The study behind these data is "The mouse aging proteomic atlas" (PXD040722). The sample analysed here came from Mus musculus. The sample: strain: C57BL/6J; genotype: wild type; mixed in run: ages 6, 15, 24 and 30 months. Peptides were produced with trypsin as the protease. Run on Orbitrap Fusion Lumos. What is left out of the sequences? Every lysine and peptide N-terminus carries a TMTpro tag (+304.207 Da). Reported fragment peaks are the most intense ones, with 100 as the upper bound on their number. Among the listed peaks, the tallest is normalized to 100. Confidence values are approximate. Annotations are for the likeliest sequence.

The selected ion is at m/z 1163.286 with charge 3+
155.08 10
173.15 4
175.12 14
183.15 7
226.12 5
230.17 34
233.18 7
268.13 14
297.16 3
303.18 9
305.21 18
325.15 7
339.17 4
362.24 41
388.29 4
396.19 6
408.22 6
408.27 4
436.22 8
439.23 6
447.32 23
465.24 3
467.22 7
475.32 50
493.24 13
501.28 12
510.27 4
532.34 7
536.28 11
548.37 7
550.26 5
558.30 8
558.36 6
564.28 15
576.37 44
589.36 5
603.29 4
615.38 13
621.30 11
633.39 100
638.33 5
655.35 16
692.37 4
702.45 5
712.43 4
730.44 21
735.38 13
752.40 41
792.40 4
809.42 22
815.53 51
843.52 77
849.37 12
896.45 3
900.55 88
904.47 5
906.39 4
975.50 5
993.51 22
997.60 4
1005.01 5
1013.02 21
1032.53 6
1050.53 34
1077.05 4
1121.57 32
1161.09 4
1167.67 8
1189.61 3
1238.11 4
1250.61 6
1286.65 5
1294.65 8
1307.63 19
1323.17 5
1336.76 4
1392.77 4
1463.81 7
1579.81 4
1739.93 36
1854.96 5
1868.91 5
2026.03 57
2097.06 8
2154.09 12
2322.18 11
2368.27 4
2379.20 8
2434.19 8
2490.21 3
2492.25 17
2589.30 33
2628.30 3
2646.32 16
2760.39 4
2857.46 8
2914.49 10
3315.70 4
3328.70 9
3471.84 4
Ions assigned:
175.12 → y_1
303.18 → y_3
501.28 → y_5
558.30 → y_6
655.35 → y_7
752.40 → y_8
809.42 → y_9
896.45 → y_10
993.51 → y_11
1050.53 → y_12
1121.57 → y_13
1250.61 → y_14
1307.63 → y_15
1739.93 → y_16
1854.96 → y_17
1013.02 → y_19 2+
1077.05 → y_21 2+
1161.09 → y_23 2+
1189.61 → y_24 2+
1294.65 → y_26 2+
1323.17 → y_27 2+
362.24 → b_1
475.32 → b_2
576.37 → b_3
633.39 → b_4
730.44 → b_5
843.52 → b_6
900.55 → b_7
997.60 → b_8
1167.67 → b_10
1392.77 → b_13
1463.81 → b_14
638.33 → y_7-NH3
735.38 → y_8-NH3
792.40 → y_9-NH3
975.50 → y_11-H2O
1032.53 → y_12-H2O
2628.30 → y_27-NH3
558.36 → b_3-H2O
615.38 → b_4-H2O
712.43 → b_5-H2O
447.32 → a_2
548.37 → a_3
702.45 → a_5
815.53 → a_6
155.08 → internal GP
226.12 → internal GPA
268.13 → internal GPP[Oxidation]
297.16 → internal PAGA
325.15 → internal GPP[Oxidation]G
339.17 → internal P[Oxidation]GPA
396.19 → internal P[Oxidation]GPAG
436.22 → internal PP[Oxidation]GPA
467.22 → internal P[Oxidation]GPAGA
493.24 → internal PP[Oxidation]GPAG
904.47 → internal P[Oxidation]GDKGE
305.21 → intact tag
Assignment: GLTGPIGPP[Oxidation]GPAGAP[Oxidation]GDKGEAGPSGPPGPTGAR
Match confidence: likely
Observed mass: 3486.836 Da